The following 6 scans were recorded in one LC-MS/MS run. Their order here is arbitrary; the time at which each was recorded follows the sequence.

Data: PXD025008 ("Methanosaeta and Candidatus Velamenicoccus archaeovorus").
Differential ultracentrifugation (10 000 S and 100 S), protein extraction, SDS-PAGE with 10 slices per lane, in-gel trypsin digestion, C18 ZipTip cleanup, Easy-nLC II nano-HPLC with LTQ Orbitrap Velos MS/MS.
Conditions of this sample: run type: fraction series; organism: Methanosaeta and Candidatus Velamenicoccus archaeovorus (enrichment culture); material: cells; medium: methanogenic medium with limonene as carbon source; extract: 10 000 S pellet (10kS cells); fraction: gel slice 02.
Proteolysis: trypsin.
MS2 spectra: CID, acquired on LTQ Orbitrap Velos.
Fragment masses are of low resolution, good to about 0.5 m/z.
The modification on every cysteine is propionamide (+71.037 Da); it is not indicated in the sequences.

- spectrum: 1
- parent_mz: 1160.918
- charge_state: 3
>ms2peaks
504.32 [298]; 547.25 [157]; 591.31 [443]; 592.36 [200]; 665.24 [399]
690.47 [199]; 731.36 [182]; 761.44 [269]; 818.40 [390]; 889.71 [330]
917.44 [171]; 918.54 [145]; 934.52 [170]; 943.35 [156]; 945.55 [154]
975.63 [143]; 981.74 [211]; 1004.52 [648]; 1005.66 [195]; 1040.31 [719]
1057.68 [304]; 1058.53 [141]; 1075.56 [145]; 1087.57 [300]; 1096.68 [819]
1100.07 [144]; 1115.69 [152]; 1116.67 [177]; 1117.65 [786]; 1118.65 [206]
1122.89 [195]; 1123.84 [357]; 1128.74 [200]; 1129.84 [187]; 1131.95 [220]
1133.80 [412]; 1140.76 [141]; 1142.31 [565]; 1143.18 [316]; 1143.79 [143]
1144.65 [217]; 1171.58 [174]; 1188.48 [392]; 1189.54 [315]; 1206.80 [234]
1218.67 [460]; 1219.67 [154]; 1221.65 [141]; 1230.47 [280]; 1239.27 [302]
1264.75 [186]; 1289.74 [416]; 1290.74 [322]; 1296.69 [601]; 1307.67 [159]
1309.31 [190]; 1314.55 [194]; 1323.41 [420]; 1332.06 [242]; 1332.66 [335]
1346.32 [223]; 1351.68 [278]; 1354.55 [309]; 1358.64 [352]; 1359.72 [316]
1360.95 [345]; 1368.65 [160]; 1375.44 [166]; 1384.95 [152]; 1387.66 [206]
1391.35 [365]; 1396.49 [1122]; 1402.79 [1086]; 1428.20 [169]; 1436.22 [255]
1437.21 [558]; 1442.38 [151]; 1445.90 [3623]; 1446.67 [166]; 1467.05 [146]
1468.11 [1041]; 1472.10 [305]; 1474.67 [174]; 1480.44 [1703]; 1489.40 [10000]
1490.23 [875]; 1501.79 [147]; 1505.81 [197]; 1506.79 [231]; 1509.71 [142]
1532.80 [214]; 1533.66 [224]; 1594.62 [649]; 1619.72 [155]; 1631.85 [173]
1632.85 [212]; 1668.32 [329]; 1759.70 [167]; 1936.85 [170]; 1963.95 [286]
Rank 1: GGDM[Oxidation]GIINPAEQFDKFNEVIATLDAGAVSPIFK, 0.99
Peak identities:
| m/z | ion |
|---|---|
| 504.32 | y4 |
| 591.31 | y5 |
| 761.44 | y7 |
| 818.40 | y8 |
| 1004.52 | y10 |
| 1117.65 | y11 |
| 1218.67 | y12 |
| 1289.74 | y13 |
| 1402.79 | y14 |
| 1468.11 | y27²⁺ |
| 1096.68 | b20²⁺ |
| 1131.95 | b21²⁺ |
| 1239.27 | b23²⁺ |
| 1332.06 | b25²⁺ |
| 1396.49 | b27²⁺ |
| 1445.90 | b28²⁺ |
| 1489.40 | b29²⁺ |
| 1087.57 | b20-H2O²⁺ |
| 1351.68 | b26-H2O²⁺ |
| 1480.44 | b29-H2O²⁺ |
| 592.36 | y5+i |
| 1005.66 | y10+i |
| 1118.65 | y11+i |
| 1219.67 | y12+i |
| 1290.74 | y13+i |
RT: 75.6 min

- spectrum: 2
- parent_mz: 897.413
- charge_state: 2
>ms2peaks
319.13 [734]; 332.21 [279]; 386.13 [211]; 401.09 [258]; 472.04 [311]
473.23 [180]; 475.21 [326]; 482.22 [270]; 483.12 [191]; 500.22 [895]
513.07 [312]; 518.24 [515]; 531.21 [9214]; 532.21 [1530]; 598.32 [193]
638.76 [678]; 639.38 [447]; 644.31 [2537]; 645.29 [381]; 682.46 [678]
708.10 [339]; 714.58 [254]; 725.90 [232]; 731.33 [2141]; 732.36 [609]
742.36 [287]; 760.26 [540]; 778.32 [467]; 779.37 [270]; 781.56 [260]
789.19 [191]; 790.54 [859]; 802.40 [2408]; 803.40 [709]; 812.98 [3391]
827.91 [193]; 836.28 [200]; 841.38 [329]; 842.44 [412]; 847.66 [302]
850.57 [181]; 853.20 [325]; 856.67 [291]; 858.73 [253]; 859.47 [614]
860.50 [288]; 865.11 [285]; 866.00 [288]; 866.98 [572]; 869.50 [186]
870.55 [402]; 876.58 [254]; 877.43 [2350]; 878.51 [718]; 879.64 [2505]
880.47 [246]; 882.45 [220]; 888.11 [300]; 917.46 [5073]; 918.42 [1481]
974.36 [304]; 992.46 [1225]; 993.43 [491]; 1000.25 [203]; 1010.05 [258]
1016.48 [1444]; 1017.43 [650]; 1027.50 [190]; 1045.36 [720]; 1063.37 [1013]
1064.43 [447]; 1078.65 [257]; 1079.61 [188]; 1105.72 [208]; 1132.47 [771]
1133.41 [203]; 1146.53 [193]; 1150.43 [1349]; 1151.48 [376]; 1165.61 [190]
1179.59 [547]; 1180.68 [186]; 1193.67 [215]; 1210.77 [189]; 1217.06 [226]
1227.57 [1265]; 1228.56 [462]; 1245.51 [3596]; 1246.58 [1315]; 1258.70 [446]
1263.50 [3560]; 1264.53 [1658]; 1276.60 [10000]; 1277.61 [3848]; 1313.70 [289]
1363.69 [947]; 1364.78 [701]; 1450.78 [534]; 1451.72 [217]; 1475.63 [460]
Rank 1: VDESSPYVDASLPDGSR, 0.99
Peak identities:
| m/z | ion |
|---|---|
| 319.13 | y3 |
| 531.21 | y5 |
| 644.31 | y6 |
| 731.33 | y7 |
| 802.40 | y8 |
| 917.46 | y9 |
| 1016.48 | y10 |
| 1179.59 | y11 |
| 1276.60 | y12 |
| 638.76 | y12²⁺ |
| 1363.69 | y13 |
| 1450.78 | y14 |
| 725.90 | y14²⁺ |
| 790.54 | y15²⁺ |
| 518.24 | b5 |
| 778.32 | b7 |
| 877.43 | b8 |
| 992.46 | b9 |
| 1063.37 | b10 |
| 1150.43 | b11 |
| 1263.50 | b12 |
| 1475.63 | b14 |
| 500.22 | b5-H2O |
| 760.26 | b7-H2O |
| 974.36 | b9-H2O |
| 1045.36 | b10-H2O |
| 1132.47 | b11-H2O |
| 1245.51 | b12-H2O |
| 532.21 | y5+i |
| 645.29 | y6+i |
| 732.36 | y7+i |
| 779.37 | b7+i |
| 803.40 | y8+i |
| 878.51 | b8+i |
| 918.42 | y9+i |
| 993.43 | b9+i |
| 1017.43 | y10+i |
| 1064.43 | b10+i |
| 1133.41 | b11-H2O+i |
| 1151.48 | b11+i |
| 1180.68 | y11+i |
| 1246.58 | b12-H2O+i |
| 1264.53 | b12+i |
| 1277.61 | y12+i |
| 1364.78 | y13+i |
| 1451.72 | y14+i |
RT: 42.8 min

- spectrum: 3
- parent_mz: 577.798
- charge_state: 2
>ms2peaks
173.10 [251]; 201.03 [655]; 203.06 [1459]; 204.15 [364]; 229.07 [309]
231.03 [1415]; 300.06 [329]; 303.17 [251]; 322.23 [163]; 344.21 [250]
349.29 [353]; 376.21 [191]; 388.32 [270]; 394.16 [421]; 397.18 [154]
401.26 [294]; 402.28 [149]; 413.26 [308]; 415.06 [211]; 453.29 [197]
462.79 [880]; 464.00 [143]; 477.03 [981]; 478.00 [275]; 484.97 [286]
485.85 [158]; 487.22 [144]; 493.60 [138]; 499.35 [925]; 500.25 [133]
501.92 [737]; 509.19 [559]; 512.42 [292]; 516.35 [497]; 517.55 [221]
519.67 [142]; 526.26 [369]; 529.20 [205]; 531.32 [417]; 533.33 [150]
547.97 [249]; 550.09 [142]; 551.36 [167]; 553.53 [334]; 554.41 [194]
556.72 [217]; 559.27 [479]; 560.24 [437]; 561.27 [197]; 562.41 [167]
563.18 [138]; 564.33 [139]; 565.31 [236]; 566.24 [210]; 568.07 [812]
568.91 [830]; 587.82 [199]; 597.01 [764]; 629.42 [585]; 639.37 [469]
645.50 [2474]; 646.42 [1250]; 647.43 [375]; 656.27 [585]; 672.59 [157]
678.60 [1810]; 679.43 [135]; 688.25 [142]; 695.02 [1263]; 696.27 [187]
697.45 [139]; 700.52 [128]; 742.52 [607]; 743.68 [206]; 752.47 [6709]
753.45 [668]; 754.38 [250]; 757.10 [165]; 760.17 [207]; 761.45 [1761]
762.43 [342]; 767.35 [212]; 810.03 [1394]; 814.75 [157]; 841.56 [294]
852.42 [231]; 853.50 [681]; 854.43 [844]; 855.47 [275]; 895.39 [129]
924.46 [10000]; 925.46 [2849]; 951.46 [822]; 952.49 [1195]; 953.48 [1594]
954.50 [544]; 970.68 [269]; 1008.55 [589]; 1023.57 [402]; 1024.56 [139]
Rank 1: MVYDFPVVGK, 0.99
Peak identities:
| m/z | ion |
|---|---|
| 204.15 | y2 |
| 303.17 | y3 |
| 499.35 | y5 |
| 646.42 | y6 |
| 761.45 | y7 |
| 924.46 | y8 |
| 462.79 | y8²⁺ |
| 1023.57 | y9 |
| 231.03 | b2 |
| 394.16 | b3 |
| 509.19 | b4 |
| 656.27 | b5 |
| 852.42 | b7 |
| 951.46 | b8 |
| 1008.55 | b9 |
| 629.42 | y6-NH3 |
| 203.06 | a2 |
| 568.91 | precursor-H2O²⁺ |
| 500.25 | y5+i |
| 647.43 | y6+i |
| 762.43 | y7+i |
| 925.46 | y8+i |
| 1024.56 | y9+i |
RT: 51.4 min

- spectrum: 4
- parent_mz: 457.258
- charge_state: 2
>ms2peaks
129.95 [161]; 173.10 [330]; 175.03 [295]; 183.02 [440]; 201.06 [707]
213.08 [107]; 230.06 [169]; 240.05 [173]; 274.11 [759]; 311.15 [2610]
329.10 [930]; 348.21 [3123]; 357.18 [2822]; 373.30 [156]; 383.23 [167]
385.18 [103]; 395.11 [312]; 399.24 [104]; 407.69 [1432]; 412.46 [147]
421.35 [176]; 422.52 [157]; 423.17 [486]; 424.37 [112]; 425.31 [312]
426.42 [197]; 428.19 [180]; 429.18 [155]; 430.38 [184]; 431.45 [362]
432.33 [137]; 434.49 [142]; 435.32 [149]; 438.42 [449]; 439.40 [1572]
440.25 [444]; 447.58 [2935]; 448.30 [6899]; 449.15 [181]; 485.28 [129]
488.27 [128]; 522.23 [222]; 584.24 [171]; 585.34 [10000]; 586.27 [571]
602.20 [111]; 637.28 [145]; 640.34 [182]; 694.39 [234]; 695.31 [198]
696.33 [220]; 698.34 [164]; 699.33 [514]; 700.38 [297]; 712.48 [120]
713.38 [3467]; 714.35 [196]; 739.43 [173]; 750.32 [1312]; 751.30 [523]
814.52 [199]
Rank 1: VTQPDVVR, 0.99
Peak identities:
| m/z | ion |
|---|---|
| 175.03 | y1 |
| 274.11 | y2 |
| 585.34 | y5 |
| 713.38 | y6 |
| 357.18 | y6²⁺ |
| 407.69 | y7²⁺ |
| 201.06 | b2 |
| 329.10 | b3 |
| 696.33 | y6-NH3 |
| 348.21 | y6-H2O²⁺ |
| 183.02 | b2-H2O |
| 311.15 | b3-H2O |
| 173.10 | a2 |
| 448.30 | precursor-H2O²⁺ |
| 586.27 | y5+i |
| 714.35 | y6+i |
RT: 17.9 min

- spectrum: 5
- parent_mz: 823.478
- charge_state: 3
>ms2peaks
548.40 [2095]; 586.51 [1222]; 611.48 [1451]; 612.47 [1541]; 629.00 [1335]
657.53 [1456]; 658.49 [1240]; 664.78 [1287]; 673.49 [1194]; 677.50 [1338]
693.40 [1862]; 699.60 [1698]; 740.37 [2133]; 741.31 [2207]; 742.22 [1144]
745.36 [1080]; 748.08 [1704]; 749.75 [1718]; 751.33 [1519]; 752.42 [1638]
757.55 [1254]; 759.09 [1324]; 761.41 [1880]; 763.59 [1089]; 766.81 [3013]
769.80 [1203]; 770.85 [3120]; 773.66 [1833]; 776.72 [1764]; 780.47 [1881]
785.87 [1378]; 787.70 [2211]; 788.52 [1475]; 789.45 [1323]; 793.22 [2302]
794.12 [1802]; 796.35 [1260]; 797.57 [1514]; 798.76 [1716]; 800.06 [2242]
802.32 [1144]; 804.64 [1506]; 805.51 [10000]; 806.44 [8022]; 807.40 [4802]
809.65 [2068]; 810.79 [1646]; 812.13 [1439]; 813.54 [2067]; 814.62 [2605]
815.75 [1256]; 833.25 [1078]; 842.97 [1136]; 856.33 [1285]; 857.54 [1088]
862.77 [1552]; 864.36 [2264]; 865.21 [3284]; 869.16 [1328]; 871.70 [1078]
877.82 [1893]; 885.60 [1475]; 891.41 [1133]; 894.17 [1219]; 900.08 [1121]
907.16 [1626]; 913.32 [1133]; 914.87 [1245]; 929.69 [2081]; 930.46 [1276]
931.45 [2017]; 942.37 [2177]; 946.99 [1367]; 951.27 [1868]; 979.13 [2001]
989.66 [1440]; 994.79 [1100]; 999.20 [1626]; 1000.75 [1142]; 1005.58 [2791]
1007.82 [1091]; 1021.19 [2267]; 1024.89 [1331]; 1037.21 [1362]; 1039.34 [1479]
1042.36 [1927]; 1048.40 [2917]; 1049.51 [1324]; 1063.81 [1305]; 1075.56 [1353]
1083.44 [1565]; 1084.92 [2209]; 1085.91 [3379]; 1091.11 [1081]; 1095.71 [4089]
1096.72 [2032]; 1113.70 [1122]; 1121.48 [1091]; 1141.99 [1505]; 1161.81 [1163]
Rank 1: LIDIGVEPYLLM[Oxidation]PSLVLIVAQR, 0.99
Peak identities:
| m/z | ion |
|---|---|
| 586.51 | y5 |
| 1095.71 | y10 |
| 865.21 | y15²⁺ |
| 929.69 | y16²⁺ |
| 979.13 | y17²⁺ |
| 1007.82 | y18²⁺ |
| 611.48 | b6 |
| 740.37 | b7 |
| 1113.70 | b10 |
| 885.60 | b16²⁺ |
| 1096.72 | y10+i |
RT: 75.8 min

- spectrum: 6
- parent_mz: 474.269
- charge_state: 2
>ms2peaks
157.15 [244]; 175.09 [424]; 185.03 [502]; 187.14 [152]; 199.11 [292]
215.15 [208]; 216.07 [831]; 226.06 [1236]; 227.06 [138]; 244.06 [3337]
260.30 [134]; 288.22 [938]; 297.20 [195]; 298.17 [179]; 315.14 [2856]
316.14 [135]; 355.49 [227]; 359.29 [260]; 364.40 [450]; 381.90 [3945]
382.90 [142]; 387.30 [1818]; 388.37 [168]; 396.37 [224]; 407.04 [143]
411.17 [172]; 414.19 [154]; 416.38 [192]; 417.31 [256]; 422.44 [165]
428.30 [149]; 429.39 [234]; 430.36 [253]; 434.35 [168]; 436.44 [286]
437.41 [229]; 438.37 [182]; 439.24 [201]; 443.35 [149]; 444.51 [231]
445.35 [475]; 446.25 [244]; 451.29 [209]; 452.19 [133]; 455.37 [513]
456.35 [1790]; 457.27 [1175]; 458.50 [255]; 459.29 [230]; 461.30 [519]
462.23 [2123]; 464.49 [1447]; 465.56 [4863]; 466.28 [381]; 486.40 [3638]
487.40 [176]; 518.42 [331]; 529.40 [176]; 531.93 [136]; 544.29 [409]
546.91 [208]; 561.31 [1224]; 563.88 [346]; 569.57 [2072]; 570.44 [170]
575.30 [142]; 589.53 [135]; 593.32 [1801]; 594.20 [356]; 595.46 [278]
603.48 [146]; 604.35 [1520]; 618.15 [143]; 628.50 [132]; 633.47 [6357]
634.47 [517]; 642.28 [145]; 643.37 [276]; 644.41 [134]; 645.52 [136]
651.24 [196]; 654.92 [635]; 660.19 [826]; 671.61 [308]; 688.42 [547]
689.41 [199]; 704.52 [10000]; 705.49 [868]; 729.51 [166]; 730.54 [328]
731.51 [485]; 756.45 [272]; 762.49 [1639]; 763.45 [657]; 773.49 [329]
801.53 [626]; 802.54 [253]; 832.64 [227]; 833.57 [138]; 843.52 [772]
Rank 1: NEAFVVLR, 0.99
Peak identities:
| m/z | ion |
|---|---|
| 175.09 | y1 |
| 288.22 | y2 |
| 387.30 | y3 |
| 486.40 | y4 |
| 633.47 | y5 |
| 704.52 | y6 |
| 417.31 | y7²⁺ |
| 244.06 | b2 |
| 315.14 | b3 |
| 462.23 | b4 |
| 561.31 | b5 |
| 773.49 | b7 |
| 157.15 | y1-H2O |
| 226.06 | b2-H2O |
| 544.29 | b5-NH3 |
| 643.37 | b6-NH3 |
| 756.45 | b7-NH3 |
| 216.07 | a2 |
| 465.56 | precursor-H2O²⁺ |
| 388.37 | y3+i |
| 487.40 | y4+i |
| 634.47 | y5+i |
| 644.41 | b6-NH3+i |
| 705.49 | y6+i |
RT: 39.7 min